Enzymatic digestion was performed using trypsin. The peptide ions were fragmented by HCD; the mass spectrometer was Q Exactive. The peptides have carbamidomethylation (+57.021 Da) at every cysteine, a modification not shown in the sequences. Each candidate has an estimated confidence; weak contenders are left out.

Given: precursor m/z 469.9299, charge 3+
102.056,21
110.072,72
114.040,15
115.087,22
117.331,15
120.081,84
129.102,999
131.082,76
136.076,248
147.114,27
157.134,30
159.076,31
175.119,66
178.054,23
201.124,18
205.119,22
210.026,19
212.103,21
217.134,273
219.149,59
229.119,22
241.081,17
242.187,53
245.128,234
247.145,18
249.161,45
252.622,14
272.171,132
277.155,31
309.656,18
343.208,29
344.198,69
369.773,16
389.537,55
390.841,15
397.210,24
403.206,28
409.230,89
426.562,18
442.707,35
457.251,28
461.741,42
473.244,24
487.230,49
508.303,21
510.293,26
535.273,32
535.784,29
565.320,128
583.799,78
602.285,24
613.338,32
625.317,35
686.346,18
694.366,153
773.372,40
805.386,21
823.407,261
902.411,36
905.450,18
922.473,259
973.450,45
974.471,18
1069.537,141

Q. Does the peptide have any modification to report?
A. None.

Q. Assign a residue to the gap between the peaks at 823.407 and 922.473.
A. Difference 99.066, in line with valine (V) (residue mass 99.068).

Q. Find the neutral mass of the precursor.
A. The value is 1406.768 Da, the product of (m/z − 1.00728) and 3.

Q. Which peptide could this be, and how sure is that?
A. LKPFVEEGVHPR (0.99)

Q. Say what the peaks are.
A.
175.12  y_1
272.17  y_2
409.23  y_3
205.12  y_3++
508.30  y_4
565.32  y_5
694.37  y_6
823.41  y_7
922.47  y_8
461.74  y_8++
1069.54  y_9
535.27  y_9++
583.80  y_10++
389.54  y_10+++
242.19  b_2
805.39  y_7-H2O
403.21  y_7-H2O++
905.45  y_8-NH3
344.20  internal PFV
602.29  internal PFVEE
102.06  immonium E
110.07  immonium H
120.08  immonium F
Further peaks fit a co-eluting peptide: SAYLAECSHITR [z=3] - b_2 159.08, y_5 613.34, y_6 773.37, y_7 902.41, y_8 973.45